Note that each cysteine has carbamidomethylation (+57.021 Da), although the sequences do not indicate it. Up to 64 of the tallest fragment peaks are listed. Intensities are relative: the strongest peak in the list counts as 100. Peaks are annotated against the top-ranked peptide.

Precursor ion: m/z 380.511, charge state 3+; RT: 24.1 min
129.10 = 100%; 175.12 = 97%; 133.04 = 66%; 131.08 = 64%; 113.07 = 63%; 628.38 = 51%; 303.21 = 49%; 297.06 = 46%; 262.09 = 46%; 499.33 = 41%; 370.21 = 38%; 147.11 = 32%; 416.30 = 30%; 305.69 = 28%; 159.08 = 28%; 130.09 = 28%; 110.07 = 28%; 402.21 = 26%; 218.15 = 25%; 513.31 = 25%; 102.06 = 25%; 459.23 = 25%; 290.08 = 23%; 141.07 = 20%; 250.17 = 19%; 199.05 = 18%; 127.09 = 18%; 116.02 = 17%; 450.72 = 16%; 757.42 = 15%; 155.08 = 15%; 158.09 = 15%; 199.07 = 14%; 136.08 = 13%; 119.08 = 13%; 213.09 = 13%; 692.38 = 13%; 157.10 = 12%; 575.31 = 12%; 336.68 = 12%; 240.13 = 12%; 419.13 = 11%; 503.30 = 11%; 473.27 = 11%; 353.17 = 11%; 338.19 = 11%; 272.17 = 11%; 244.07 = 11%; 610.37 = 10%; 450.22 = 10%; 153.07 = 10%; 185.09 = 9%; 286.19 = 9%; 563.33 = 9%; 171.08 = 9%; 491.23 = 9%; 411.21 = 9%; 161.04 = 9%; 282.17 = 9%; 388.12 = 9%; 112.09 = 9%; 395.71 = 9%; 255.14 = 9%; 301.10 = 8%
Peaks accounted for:
175.12 y1 +R
303.21 y2 +K
416.30 y3 +I
563.33 y4 +M[Oxidation]
282.17 y4++
692.38 y5 +E
411.21 y6++ +E
491.23 y7++ +C
159.08 b2 +GT
158.09 y1-NH3
286.19 y2-NH3
499.33 y4-CH4SO
250.17 y4-CH4SO++
628.38 y5-CH4SO
757.42 y6-CH4SO
402.21 y6-H2O++
459.23 y7-CH4SO++
141.07 b2-H2O
301.10 b3-H2O
131.08 a2
419.13 CEE internal
102.06 imm(E)
112.09 imm(R-NH3)
133.04 imm(C(cam))
Proposed sequence: GTCEEM[Oxidation]IKR
Reliability: 50%
Alternative assignments: GTCEEM[Oxidation]LKR [50%]
Leucine and isoleucine cannot be told apart here.

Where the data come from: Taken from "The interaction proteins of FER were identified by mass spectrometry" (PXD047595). The sample was prepared from Arabidopsis thaliana. Experimental condition: genotype: FER-GFP transgenic; treatment: FER-GFP pull-down. Cleaved with trypsin. Recorded with HCD fragmentation (instrument: Q Exactive Plus).